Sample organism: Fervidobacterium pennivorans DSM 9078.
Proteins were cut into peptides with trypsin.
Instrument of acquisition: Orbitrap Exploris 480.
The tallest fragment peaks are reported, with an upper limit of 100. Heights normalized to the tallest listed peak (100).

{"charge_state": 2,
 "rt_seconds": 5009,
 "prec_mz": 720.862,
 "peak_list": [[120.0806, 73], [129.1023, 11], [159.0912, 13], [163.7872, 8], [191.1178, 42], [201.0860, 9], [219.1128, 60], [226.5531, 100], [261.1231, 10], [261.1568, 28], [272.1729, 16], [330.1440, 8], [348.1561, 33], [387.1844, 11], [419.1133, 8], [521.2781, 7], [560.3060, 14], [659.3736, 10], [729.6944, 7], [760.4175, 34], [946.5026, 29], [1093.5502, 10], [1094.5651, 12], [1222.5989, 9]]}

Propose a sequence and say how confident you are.
FAEFWTVDAINK
P(correct): 0.99
Next best: n/a

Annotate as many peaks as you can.
immonium F 120.0806; b2 219.1128; a2 191.1178; y7 760.4175; b3 348.1561; y8 946.5026; y2 261.1568; y5 560.3060; immonium W 159.0912; y1-H2O 129.1023; y6 659.3736; y10 1222.5989; internal AE 201.0860; b3-H2O 330.1440

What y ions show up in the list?
y2, y5, y6, y7, y8 and y10.

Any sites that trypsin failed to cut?
No missed cleavages.

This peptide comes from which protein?
ABC-type dipeptide transport system, periplasmic component (Ferpe_1837, H9UEE5), residues 195 to 206.

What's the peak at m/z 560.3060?
m/z 560.3060 is assigned as y5, that is, the last 5 residues (DAINK), charge 1+.